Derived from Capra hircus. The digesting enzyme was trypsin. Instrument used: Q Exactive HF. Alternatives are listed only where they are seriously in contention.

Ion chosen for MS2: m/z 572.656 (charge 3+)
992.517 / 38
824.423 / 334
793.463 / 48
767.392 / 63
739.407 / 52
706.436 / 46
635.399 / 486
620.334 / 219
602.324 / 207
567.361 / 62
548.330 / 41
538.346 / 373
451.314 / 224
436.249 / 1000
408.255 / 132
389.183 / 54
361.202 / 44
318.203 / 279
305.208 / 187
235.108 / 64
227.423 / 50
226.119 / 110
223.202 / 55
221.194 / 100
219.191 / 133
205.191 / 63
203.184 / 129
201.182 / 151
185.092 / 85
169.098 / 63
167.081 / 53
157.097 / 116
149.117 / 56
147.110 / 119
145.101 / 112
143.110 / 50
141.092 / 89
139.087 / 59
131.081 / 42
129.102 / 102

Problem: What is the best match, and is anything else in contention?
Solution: [+304.2054]-MPSFGVSAPSK[+304.2054]
Confidence: 0.99

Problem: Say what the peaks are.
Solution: {"y1": 451.314, "y2": 538.346, "y3": 635.399, "y3(2+)": 318.203, "y4": 706.436, "y5": 793.463, "b1": 436.249, "b3": 620.334, "b5": 824.423, "b3-H2O": 602.324, "b7-H2O": 992.517, "a1": 408.255, "int GV-CO": 129.102, "int GV": 157.097, "int PS-H2O": 167.081, "int AP": 169.098, "int PS": 185.092, "int SF": 235.108, "intact tag": 305.208}